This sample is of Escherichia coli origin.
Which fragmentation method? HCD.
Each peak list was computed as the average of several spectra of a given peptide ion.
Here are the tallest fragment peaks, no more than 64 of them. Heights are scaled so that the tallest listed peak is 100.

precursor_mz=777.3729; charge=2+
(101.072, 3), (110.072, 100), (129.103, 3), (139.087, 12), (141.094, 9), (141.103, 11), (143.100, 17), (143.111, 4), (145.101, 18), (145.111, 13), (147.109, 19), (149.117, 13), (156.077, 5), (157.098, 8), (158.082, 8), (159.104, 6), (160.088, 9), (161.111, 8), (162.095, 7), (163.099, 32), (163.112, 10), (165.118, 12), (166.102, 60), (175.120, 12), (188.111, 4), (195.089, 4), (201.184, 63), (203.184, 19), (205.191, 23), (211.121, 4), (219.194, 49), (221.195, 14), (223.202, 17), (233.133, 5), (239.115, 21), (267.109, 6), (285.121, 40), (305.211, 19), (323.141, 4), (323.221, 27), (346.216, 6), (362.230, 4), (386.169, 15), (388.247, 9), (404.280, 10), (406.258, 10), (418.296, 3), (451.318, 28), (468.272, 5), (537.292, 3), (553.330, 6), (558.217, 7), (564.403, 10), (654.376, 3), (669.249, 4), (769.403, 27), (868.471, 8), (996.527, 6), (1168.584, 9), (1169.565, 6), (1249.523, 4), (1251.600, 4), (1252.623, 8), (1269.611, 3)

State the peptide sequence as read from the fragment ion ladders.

In neutral form, the 2+ precursor at m/z 777.3729 has a mass of 1552.731 Da.

y ions, from the C-terminus, starting at water plus a proton (19.018):
y2 285.121: +266.103 = a gap consistent with E + H
y3 386.169: +101.048 = T
y5 558.217: +172.048 = a gap consistent with D + G
MH+ minus the last y ion: 995.52 = an open gap

Starting from a proton (1.007), the b series reads from the N-terminus:
b1 406.258: +405.251 = T with the terminal +304.21
b2 553.330: +147.072 = F
b3 654.376: +101.046 = T
b4 769.403: +115.027 = D
b5 868.471: +99.068 = V
b6 996.527: +128.056 = Q
b8 1168.584: +172.057 = a gap consistent with D + G
From: last b ion; to: whole peptide (MH+ - H2O); difference: 367.14 = an open gap

What the steps support is (+304.21)-TFTDVQ{172.057}T{266.103}; they leave the rest open.

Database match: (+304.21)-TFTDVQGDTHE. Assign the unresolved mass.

172.057 Da is GD, whose residues add up to 172.048.
266.103 Da is HE, whose residues add up to 266.102.
Total: 1552.731 Da calculated, 1552.731 Da from the precursor.

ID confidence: near certain
Matched peaks:
285.121	y2
386.169	y3
558.217	y5
406.258	b1
553.330	b2
654.376	b3
769.403	b4
868.471	b5
996.527	b6
1168.584	b8
1269.611	b9
267.109	y2-H2O
669.249	y6-NH3
1251.600	b9-H2O
1252.623	b9-NH3
101.072	imm Q
110.072	imm H
305.211	tag ion